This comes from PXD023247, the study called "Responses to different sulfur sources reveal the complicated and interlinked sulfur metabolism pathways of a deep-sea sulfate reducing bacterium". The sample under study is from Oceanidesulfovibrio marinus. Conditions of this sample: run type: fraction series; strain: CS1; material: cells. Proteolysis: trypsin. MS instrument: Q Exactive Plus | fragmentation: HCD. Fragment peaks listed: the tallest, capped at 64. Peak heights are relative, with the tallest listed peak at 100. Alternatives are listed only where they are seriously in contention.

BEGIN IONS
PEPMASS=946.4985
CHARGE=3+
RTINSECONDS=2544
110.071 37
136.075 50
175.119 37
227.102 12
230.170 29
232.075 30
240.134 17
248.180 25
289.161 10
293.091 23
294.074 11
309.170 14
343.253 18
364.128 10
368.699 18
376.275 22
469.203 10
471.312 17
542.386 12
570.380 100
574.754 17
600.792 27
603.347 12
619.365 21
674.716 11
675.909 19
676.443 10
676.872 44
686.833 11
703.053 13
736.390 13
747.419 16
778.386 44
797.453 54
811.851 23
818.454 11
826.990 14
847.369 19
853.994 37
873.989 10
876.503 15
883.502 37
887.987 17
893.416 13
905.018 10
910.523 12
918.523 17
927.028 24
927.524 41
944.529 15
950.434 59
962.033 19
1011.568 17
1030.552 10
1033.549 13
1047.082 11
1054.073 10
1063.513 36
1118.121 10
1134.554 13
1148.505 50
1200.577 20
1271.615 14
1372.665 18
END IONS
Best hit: (tmt)-LAGVPQDQSNIITAHLGN(deam)GSSMAAVR
Est. probability: 90%
PTMs: a TMT 6/10/11-plex tag on the N-terminus and deamidation on N18; Formula: C117[13C]4H202N35[15N]O40S; Error: +1.1 ppm; Share of listed intensity explained: 40%; Cleavages seen: 12 of 25; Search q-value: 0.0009
Fragment matches:
mz,ion
110.071,H immonium
175.119,y1
230.170,tag ion
343.253,b1
469.203,internal-PQDQ
471.312,b3
542.386,a4
570.380,b4
600.792,y12(2+)
686.833,y14(2+)
778.386,y8
887.987,b15(2+)
893.416,y9
910.523,b7
944.529,b16(2+)
950.434,y10
1030.552,b18(2+)
1063.513,y11
1134.554,y22(2+)
1200.577,y12
1271.615,y13
1372.665,y14